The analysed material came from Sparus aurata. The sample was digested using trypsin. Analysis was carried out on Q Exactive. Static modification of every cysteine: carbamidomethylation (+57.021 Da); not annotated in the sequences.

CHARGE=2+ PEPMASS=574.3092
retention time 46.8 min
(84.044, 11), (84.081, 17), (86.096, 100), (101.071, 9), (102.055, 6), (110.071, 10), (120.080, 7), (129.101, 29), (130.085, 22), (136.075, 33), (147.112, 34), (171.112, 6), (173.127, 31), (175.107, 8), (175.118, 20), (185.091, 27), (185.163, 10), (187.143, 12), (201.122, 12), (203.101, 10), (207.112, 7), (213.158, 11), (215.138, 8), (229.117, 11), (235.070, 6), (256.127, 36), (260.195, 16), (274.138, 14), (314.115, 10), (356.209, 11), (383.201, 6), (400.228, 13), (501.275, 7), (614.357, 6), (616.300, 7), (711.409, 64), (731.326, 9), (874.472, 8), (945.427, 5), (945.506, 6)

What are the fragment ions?
ion	m/z
immonium Q-NH3	84.044
immonium L/I	86.096
immonium Q	101.071
immonium Y	136.075
a2	175.107
y1	175.118
b2-H2O	185.091
internal TI-CO	187.143
b2	203.101
internal TI	215.138
b3-H2O	256.127
b3	274.138
y6^2	356.209
y3-NH3	383.201
y3	400.228
y5	614.357
y6	711.409
y7	874.472
y8	945.506

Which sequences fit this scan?
TTAYPTIPQR (0.99)